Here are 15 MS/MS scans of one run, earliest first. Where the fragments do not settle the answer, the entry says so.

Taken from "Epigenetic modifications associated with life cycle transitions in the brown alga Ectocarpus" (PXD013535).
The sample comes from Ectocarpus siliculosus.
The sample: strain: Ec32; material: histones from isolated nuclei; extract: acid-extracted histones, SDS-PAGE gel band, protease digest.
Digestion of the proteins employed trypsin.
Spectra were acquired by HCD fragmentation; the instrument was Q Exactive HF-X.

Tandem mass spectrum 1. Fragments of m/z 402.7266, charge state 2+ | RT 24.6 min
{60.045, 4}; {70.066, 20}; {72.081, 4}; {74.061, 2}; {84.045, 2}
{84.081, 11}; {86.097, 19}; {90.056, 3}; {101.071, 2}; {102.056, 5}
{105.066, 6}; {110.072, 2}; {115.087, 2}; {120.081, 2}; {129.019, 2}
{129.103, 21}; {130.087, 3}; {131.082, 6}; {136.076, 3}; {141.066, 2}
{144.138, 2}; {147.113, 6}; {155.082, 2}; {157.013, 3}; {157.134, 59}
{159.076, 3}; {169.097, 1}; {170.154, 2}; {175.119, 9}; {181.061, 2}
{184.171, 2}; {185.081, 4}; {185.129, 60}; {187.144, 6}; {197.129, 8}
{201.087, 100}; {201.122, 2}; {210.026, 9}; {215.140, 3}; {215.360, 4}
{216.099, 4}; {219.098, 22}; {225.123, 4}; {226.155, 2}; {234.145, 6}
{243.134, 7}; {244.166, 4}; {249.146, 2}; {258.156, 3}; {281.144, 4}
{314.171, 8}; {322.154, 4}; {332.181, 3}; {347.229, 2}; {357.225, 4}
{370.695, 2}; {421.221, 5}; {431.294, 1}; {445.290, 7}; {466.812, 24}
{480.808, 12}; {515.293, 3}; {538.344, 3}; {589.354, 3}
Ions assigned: 60.045 (imm(S)), 84.045 (imm(E-H2O)), 84.081 (imm(K-NH3)), 86.097 (imm(L/I)), 101.071 (a1), 102.056 (imm(E)), 129.103 (y1-H2O), 130.087 (y1-NH3), 147.113 (y1), 216.099 (b2), 234.145 (y2), 347.229 (y3), 589.354 (y5)
Possible sequences:
  QSEIISK - 35%
  other - 65%

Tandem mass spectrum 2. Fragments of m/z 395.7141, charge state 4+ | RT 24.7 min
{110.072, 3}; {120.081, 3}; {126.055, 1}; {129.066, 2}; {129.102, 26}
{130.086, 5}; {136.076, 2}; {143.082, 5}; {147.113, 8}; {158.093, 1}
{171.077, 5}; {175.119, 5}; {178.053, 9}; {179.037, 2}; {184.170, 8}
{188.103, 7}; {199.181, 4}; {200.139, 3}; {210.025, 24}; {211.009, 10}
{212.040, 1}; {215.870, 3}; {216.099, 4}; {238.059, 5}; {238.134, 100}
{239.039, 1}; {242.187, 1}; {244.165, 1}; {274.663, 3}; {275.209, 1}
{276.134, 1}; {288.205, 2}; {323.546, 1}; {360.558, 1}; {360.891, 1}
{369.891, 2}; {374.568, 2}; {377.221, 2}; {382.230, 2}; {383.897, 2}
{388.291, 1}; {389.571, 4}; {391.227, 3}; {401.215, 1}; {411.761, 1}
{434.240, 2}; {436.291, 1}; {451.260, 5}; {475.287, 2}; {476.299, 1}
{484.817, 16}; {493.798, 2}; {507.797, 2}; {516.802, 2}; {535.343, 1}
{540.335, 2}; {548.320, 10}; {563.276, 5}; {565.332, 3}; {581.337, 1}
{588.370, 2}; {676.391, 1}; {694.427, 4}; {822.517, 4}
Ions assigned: 110.072 (imm(H)), 136.076 (imm(Y)), 158.093 (y1-NH3), 175.119 (y1), 200.139 (a2), 274.663 (y4 2+), 288.205 (y2), 434.240 (y3-NH3), 451.260 (y3), 548.320 (y4)
Possible sequences:
  NLHTHDSVKPYIR - 70%
  other - 30%

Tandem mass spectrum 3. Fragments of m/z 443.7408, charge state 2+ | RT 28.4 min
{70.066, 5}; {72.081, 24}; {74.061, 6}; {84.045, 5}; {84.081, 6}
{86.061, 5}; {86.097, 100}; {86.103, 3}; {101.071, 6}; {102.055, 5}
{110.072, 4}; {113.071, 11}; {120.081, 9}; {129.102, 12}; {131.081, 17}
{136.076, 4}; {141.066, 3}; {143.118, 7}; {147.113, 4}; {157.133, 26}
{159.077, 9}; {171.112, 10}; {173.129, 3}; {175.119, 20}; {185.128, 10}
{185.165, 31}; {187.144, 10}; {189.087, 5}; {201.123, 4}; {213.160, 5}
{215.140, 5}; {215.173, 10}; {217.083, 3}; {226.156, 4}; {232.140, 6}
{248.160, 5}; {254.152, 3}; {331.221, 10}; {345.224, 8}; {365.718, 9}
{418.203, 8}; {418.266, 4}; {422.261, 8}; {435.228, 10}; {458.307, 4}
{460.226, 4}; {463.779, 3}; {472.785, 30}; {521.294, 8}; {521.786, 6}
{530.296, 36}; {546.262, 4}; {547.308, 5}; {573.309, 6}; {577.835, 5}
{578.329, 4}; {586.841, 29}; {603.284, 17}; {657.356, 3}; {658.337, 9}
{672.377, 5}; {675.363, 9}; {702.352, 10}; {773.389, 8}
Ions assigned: 84.045 (imm(E-H2O)), 86.097 (imm(L/I)), 101.071 (imm(Q)), 102.055 (imm(E)), 143.118 (a2), 171.112 (b2), 175.119 (y1), 232.140 (y2), 418.203 (y4), 435.228 (p-NH3 2+), 546.262 (y5), 603.284 (y6), 773.389 (y8)
Possible sequences:
  IGLGQGEGR - 95%
Elemental formula: C36H63N13O13
Intensity explained: 31%
Backbone bonds with an ion: 7 of 8

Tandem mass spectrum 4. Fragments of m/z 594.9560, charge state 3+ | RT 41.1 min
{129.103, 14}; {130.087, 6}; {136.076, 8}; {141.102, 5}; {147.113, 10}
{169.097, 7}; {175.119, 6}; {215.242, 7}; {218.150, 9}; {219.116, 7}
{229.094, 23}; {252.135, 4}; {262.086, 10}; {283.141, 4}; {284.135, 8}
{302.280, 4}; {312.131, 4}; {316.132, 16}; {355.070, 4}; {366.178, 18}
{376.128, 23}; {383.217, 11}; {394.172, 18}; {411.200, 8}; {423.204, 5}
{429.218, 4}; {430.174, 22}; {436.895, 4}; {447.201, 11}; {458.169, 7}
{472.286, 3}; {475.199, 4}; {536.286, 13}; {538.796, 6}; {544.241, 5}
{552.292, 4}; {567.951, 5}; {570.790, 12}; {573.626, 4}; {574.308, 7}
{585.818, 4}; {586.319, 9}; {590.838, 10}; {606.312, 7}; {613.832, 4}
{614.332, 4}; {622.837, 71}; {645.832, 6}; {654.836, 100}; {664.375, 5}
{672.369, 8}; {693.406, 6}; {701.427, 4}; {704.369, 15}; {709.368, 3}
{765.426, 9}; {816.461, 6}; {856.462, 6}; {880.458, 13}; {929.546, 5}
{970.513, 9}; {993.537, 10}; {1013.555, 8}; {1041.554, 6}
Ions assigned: 175.119 (y1), 229.094 (b3), 312.131 (b4-CH4SO), 376.128 (b4), 411.200 (b5-CH4SO), 447.201 (a5), 458.169 (b5-NH3), 475.199 (b5), 570.790 (y9 2+), 573.626 (p-CH4SO 3+), 606.312 (y10 2+), 645.832 (y11-H2O 2+), 654.836 (y11 2+), 704.369 (y12 2+)
Possible sequences:
  GGNM[Oxidation]VPAMIDTKLM[Dioxidation]TR - 35%
  GGNM[Oxidation]VPAM[Dioxidation]IDTKLMTR - 5%
  other - 60%
The site of the modification is ambiguous.

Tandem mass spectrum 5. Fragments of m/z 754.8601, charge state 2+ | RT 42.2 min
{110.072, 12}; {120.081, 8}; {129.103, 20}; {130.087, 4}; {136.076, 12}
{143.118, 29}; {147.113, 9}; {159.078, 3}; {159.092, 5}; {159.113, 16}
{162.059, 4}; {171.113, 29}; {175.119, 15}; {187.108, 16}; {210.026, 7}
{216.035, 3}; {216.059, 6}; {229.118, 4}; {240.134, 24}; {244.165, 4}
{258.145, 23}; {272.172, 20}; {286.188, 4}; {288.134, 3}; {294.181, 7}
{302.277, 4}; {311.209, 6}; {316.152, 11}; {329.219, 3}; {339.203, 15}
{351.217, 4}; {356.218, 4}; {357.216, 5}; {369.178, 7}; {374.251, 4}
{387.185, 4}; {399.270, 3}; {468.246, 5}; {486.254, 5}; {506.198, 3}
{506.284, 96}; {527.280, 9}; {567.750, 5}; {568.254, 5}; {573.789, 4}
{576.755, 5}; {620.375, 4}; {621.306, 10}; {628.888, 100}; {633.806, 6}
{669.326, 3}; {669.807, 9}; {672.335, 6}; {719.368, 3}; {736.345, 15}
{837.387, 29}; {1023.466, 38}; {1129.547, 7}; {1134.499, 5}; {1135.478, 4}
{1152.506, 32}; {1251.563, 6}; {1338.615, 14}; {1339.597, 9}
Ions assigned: 110.072 (imm(H)), 143.118 (a2), 159.092 (imm(W)), 159.113 (VS-CO internal), 171.113 (b2), 175.119 (y1), 187.108 (VS internal), 229.118 (VE internal), 240.134 (b3-H2O), 258.145 (b3), 272.172 (y2), 288.134 (WT internal), 316.152 (SVE internal), 329.219 (a4), 339.203 (b4-H2O), 357.216 (b4), 468.246 (b5-H2O), 486.254 (b5), 506.284 (y4), 567.750 (y9-H2O 2+), 568.254 (y9-H2O 2+ isotope), 576.755 (y9 2+), 621.306 (y5), 669.807 (y11 2+), 672.335 (b6), 736.345 (y6), 837.387 (y7), 1023.466 (y8), 1134.499 (y9-H2O), 1135.478 (y9-NH3), 1152.506 (y9), 1251.563 (y10), 1338.615 (y11)
Possible sequences:
  AVSVEWTDDPHPR - 99%
Elemental formula: C66H97N19O22
Intensity explained: 65%
Backbone bonds with an ion: 10 of 12

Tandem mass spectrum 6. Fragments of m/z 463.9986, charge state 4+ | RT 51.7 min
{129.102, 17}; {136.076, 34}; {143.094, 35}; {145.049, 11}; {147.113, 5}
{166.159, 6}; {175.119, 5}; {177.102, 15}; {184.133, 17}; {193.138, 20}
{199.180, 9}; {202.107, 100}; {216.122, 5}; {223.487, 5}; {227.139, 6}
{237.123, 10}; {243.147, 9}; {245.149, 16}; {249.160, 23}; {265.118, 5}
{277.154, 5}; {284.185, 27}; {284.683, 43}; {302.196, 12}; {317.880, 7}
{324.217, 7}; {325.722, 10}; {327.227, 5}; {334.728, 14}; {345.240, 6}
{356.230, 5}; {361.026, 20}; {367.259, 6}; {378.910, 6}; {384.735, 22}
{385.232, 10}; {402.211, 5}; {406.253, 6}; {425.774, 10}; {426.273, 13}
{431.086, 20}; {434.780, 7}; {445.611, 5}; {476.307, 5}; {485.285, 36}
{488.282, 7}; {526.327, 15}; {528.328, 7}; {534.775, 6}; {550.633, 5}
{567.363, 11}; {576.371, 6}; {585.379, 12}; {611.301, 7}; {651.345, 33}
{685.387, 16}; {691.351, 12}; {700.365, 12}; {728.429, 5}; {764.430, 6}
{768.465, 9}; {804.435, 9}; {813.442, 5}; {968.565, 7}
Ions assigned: 136.076 (imm(Y)), 175.119 (y1), 245.149 (y3 2+), 356.230 (b4), 534.775 (y8 2+), 691.351 (y5), 804.435 (y6)
Possible sequences:
  AGKVEAEVTYLSDKWR with an M+1 precursor - 45%
  other - 55%

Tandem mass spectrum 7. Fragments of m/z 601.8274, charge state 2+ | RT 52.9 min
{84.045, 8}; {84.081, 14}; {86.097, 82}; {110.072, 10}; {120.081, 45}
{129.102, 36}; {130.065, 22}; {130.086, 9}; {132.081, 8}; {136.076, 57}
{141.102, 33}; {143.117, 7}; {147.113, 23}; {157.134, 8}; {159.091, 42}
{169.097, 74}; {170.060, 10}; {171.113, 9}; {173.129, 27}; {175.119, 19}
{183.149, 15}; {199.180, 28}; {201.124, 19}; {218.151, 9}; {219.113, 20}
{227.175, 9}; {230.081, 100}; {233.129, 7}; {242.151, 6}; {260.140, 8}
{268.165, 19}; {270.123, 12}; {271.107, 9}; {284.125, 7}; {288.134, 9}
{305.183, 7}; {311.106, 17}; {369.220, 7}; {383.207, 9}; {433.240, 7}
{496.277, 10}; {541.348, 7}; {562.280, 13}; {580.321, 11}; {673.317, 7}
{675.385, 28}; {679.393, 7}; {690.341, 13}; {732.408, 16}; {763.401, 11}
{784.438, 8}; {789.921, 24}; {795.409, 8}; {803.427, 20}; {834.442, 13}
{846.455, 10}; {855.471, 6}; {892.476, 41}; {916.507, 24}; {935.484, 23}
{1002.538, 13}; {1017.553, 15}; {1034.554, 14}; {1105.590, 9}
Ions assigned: 84.045 (imm(E-H2O)), 84.081 (imm(K-NH3)), 86.097 (imm(L/I)), 129.102 (y1-H2O), 130.086 (y1-NH3), 141.102 (a2), 147.113 (y1), 169.097 (b2), 201.124 (y2-NH3), 218.151 (y2), 268.165 (b3), 763.401 (y7), 834.442 (y8), 935.484 (y9), 1034.554 (y10), 1105.590 (y11)
Possible sequences:
  PAVTAMTEALAK - 99%
Elemental formula: C52H91N13O17S
Intensity explained: 32%
Backbone bonds with an ion: 7 of 11

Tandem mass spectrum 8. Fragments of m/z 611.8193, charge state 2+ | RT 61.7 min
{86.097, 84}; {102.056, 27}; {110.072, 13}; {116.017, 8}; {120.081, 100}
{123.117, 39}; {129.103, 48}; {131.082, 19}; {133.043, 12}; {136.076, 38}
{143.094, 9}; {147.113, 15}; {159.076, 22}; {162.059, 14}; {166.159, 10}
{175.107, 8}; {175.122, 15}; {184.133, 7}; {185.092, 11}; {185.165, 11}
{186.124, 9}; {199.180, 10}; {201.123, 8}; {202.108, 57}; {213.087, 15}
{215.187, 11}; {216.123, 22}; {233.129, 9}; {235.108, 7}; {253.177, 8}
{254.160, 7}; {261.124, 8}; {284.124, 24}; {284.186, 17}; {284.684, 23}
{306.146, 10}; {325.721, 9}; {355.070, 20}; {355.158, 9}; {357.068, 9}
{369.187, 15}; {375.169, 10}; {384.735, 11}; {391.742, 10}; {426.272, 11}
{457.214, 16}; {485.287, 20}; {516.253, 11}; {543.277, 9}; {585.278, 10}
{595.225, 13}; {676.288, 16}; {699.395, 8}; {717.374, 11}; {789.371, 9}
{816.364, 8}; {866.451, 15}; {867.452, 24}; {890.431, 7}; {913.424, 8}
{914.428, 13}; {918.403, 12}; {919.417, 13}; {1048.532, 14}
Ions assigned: 86.097 (imm(L/I)), 102.056 (imm(E)), 120.081 (imm(F)), 131.082 (a2), 159.076 (b2), 175.107 (y2), 306.146 (b3), 375.169 (b4-H2O), 516.253 (b10-NH3 2+), 717.374 (y7), 918.403 (b9-NH3), 1048.532 (b10)
Possible sequences:
  SAFSLEDGKLVG - 35%
  other - 65%

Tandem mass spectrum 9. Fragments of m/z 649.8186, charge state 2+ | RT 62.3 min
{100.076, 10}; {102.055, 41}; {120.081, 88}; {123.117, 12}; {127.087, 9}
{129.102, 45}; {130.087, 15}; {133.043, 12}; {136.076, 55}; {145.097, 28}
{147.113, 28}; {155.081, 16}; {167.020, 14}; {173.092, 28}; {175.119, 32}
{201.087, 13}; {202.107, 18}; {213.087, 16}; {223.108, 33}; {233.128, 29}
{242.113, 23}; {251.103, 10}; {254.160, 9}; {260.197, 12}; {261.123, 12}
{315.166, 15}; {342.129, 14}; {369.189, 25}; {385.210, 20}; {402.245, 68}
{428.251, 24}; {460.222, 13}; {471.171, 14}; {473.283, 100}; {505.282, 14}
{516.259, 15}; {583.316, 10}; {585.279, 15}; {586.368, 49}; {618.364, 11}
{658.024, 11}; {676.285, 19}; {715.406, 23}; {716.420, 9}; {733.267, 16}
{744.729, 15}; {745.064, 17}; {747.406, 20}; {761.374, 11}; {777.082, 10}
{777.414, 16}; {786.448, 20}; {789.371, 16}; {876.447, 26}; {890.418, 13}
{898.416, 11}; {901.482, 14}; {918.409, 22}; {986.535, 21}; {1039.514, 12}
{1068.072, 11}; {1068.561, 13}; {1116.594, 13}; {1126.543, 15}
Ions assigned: 102.055 (imm(E)), 129.102 (y1-H2O), 130.087 (y1-NH3), 136.076 (imm(Y)), 145.097 (a2), 147.113 (y1), 155.081 (b2-H2O), 173.092 (b2), 242.113 (b3-H2O), 260.197 (y2), 505.282 (y5), 618.364 (y6), 747.406 (y7), 876.447 (y8), 1039.514 (y9), 1126.543 (y10)
Possible sequences:
  ATSYEEICAAIK - 99%
Elemental formula: C56H91N13O20S
Intensity explained: 28%
Backbone bonds with an ion: 8 of 11

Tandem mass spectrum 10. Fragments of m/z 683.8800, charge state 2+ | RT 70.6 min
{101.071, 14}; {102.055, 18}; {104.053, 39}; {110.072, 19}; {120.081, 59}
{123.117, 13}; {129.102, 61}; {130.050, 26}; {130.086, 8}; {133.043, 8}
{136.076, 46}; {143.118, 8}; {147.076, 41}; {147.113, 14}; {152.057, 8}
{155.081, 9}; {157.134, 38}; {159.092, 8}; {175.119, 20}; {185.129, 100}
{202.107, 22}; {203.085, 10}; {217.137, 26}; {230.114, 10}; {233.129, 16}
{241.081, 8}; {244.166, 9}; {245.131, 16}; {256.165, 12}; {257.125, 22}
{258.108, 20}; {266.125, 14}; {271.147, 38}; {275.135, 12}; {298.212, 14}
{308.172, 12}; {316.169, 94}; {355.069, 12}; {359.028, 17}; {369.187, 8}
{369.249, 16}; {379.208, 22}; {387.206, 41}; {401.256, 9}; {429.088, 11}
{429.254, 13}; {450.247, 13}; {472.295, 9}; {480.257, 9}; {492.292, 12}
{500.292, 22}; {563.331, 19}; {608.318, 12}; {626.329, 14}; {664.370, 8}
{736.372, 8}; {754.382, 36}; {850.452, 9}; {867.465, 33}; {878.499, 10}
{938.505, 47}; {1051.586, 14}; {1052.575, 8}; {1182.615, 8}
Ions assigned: 101.071 (imm(Q)), 104.053 (imm(M)), 110.072 (imm(H)), 130.050 (y1-NH3), 147.076 (y1), 157.134 (a2), 185.129 (b2), 203.085 (AM internal), 217.137 (ML-CO internal), 230.114 (TQ internal), 245.131 (ML internal), 256.165 (AIA internal), 257.125 (y2-H2O), 258.108 (y2-NH3), 266.125 (AGH internal), 275.135 (y2), 298.212 (LAI internal), 308.172 (GHL internal), 316.169 (b3), 369.187 (y7-NH3 2+), 369.249 (LAIA internal), 379.208 (IAGH internal), 387.206 (AMLA internal), 401.256 (a4), 429.254 (b4), 472.295 (a5), 480.257 (HLTQ internal), 500.292 (b5), 608.318 (y5-H2O), 626.329 (y5), 736.372 (y7-H2O), 754.382 (y7), 850.452 (y8-NH3), 867.465 (y8), 878.499 (b9), 938.505 (y9), 1051.586 (y10), 1182.615 (y11)
Possible sequences:
  IAMLAIAGHLTQQ - 99%
Elemental formula: C60H103N17O17S
Intensity explained: 65%
Backbone bonds with an ion: 9 of 12

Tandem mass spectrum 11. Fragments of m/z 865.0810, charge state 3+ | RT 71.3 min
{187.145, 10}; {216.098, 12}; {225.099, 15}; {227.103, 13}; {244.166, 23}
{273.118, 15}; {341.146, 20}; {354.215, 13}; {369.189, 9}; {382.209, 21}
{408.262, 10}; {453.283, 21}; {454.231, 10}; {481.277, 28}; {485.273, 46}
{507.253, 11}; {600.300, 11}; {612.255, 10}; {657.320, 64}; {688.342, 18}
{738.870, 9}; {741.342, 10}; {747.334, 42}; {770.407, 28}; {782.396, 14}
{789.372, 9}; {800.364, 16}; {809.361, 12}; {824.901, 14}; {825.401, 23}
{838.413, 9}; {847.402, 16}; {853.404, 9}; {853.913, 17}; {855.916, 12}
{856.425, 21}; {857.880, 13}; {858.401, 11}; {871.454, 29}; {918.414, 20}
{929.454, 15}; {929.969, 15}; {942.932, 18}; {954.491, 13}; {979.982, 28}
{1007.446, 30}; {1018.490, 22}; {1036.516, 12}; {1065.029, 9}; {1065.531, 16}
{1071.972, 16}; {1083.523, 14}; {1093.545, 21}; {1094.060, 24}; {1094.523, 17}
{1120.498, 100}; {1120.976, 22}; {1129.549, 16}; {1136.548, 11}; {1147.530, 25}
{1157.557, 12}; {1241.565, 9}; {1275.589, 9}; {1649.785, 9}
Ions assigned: 216.098 (GAS internal), 244.166 (y2), 354.215 (a5), 382.209 (b5), 453.283 (a6), 481.277 (b6), 485.273 (y5), 600.300 (y6), 657.320 (y7), 770.407 (y8), 871.454 (y9), 954.491 (y10-CH4SO), 1018.490 (y10), 1147.530 (y11), 1275.589 (y12)
Possible sequences:
  GGGPLVTLEDGASYQEM[Oxidation]TIGDGPSPK with an M+1 precursor - 90%
Elemental formula: C110H174N28O42S
Intensity explained: 30%
Backbone bonds with an ion: 11 of 25

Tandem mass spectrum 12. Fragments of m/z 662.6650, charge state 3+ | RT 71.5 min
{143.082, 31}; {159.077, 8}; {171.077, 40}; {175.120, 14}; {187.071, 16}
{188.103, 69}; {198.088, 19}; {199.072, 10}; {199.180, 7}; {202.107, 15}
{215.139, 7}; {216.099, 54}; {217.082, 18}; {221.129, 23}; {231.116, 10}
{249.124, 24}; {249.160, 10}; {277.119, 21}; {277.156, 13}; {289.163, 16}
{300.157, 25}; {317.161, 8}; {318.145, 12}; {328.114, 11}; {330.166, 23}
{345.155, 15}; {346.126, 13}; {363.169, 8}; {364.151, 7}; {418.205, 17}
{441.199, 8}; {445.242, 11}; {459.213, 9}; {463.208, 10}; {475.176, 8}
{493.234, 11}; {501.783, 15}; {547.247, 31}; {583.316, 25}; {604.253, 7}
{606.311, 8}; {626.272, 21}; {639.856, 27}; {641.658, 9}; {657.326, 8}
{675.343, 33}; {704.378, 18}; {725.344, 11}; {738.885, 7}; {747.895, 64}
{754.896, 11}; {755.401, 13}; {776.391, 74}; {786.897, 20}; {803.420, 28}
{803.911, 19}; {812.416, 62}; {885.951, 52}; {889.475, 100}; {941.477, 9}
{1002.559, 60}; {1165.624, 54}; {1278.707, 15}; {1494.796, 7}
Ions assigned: 159.077 (EG-CO internal), 175.120 (y1), 187.071 (EG internal), 188.103 (a2), 198.088 (b2-H2O), 199.072 (b2-NH3), 215.139 (LT internal), 216.099 (b2), 217.082 (ES internal), 221.129 (TF-CO internal), 249.124 (TF internal), 249.160 (LY-CO internal), 277.119 (FE internal), 277.156 (LY internal), 289.163 (y3), 328.114 (ESE-H2O internal), 330.166 (SEL internal), 345.155 (b3-H2O), 346.126 (ESE internal), 363.169 (b3), 364.151 (FES internal), 418.205 (y4), 445.242 (y8 2+), 459.213 (ESEL internal), 501.783 (y9 2+), 547.247 (y5), 583.316 (y10 2+), 639.856 (y11 2+), 657.326 (y6-H2O), 675.343 (y6), 704.378 (y12 2+), 738.885 (y13-H2O 2+), 747.895 (y13 2+), 776.391 (y7), 812.416 (y14 2+), 885.951 (y15 2+), 889.475 (y8), 1002.559 (y9), 1165.624 (y10), 1278.707 (y11)
Possible sequences:
  NTFESELYILTKEEGGR - 99%
Elemental formula: C87H136N22O31
Intensity explained: 75%
Backbone bonds with an ion: 14 of 16

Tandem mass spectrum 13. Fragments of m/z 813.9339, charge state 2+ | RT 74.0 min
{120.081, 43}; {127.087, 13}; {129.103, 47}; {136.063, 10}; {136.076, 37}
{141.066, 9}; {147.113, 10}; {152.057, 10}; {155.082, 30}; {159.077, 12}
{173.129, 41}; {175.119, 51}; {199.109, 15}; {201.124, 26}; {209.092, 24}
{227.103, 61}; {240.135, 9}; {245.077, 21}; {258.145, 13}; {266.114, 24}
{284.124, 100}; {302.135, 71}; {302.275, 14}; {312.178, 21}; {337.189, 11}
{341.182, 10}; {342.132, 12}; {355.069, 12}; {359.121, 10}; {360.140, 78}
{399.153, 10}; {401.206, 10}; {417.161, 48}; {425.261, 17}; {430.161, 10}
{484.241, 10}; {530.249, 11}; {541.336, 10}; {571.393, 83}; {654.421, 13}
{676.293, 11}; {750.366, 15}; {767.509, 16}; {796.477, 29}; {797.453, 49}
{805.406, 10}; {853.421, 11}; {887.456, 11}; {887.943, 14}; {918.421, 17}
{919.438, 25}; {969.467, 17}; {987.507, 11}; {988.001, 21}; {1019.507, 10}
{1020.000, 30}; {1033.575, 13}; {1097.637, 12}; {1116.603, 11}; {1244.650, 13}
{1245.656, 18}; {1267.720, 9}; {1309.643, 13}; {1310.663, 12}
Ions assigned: 245.077 (y2-H2O), 342.132 (y3-H2O), 360.140 (y3), 399.153 (y4-H2O), 417.161 (y4), 530.249 (y5), 541.336 (b5), 654.421 (b6), 767.509 (b7), 805.406 (p-NH3 2+), 1097.637 (b10), 1267.720 (b12), 1310.663 (y12-H2O)
Possible sequences:
  VKALELISNELGPED - 90%
Elemental formula: C71H119N17O26
Intensity explained: 18%
Backbone bonds with an ion: 6 of 14

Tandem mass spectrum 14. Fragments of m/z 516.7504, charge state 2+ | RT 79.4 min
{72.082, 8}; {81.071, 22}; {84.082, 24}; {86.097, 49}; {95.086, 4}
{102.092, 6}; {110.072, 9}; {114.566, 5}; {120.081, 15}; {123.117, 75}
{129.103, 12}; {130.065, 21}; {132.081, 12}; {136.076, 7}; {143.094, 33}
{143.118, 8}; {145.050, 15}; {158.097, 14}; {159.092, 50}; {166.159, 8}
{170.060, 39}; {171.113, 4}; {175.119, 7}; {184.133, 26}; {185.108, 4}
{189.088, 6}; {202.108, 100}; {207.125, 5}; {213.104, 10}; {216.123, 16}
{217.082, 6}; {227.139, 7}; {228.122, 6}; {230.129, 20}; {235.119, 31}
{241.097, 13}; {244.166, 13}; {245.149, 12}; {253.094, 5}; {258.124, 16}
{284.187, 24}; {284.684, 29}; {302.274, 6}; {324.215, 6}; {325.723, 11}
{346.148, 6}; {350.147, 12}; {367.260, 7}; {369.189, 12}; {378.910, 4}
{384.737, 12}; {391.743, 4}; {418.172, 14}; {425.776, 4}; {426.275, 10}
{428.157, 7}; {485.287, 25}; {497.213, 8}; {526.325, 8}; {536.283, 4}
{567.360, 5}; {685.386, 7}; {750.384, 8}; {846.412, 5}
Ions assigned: 86.097 (imm(L/I)), 110.072 (imm(H)), 120.081 (imm(F)), 159.092 (imm(W)), 230.129 (a2), 258.124 (b2), 418.172 (y3), 497.213 (y4-H2O), 846.412 (y7)
Possible sequences:
  WAFLPHDF - 45%
  other - 55%

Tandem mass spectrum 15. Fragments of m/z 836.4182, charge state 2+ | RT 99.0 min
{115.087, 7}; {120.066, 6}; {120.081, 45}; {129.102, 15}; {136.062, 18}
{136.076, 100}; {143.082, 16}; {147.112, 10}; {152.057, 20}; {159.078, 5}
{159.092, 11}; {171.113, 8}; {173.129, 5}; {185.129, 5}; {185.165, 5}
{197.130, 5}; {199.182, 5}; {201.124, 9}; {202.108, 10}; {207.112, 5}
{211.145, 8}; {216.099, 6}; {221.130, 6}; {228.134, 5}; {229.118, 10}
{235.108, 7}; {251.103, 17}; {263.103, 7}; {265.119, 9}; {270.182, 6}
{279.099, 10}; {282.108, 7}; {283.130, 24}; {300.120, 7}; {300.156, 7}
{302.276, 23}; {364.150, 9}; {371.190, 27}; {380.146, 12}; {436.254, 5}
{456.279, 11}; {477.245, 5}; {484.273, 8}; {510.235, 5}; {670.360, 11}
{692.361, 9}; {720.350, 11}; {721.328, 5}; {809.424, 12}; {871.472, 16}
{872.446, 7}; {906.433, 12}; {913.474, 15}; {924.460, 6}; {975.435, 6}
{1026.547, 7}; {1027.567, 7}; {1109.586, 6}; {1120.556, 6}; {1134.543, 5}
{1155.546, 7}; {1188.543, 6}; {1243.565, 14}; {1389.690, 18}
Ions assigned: 115.087 (a2), 120.066 (y1), 120.081 (imm(F)), 136.076 (imm(Y)), 143.082 (b2), 159.092 (imm(W)), 185.129 (AL internal), 201.124 (LD-CO internal), 229.118 (LD internal), 235.108 (FD-CO internal), 251.103 (DY-CO internal), 263.103 (FD internal), 265.119 (y2-H2O), 279.099 (DY internal), 283.130 (y2), 300.156 (ALD internal), 364.150 (TFD internal), 371.190 (b4), 380.146 (y3-H2O), 456.279 (a5), 484.273 (b5), 670.360 (b6), 913.474 (b8), 1026.547 (b9), 1109.586 (b10-H2O), 1188.543 (y9), 1389.690 (b12)
Possible sequences:
  AALDLWKDITFDYT - 99%
Elemental formula: C79H114N16O24
Intensity explained: 57%
Backbone bonds with an ion: 8 of 13